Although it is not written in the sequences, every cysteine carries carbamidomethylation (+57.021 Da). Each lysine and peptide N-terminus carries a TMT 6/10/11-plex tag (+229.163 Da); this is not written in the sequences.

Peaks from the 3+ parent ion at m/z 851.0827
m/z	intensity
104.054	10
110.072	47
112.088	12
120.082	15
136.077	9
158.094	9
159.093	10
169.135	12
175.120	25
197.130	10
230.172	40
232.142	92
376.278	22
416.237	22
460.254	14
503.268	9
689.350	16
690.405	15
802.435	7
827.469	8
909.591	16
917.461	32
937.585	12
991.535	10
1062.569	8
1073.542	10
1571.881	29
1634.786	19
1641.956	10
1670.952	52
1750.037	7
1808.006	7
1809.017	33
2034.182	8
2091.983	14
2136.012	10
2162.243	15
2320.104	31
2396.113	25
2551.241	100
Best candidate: ADSWIDMSTLEGAVRDDLDGR
Estimated probability: 0.90
Next best: none found
Modifications: only the fixed ones; Formula: C104[13C]4H172N29[15N]O39S; Matched intensity: 57%; Source protein: Glutamine--tRNA ligase (glnS, Q0K808); Organism: Cupriavidus necator; Order not shown by the fragments: A1-D2, M7-E11, G12-D17, L18-D19
Assigned peaks: 2551.241 = precursor | 232.142 = y2 | 230.172 = cleaved tag | 917.461 = b6 | 2320.104 = b19 | 175.120 = y1 | 416.237 = b2 | 1634.786 = y15 | 689.350 = b4 | 2091.983 = b17 | 460.254 = y4 | 112.088 = Imm-R-NH3 | 2136.012 = y19 | 159.093 = Imm-W | 1073.542 = y10 | 104.054 = Imm-M | 503.268 = b3 | 158.094 = y1-NH3 | 802.435 = b5

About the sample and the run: The analysed material came from Cupriavidus necator H16. Recorded for this sample: strain: H16; material: cells. The peptides come from proteins digested with trypsin. These spectra were measured on Q Exactive. Charge deconvolution was applied to those fragments whose charge was readable.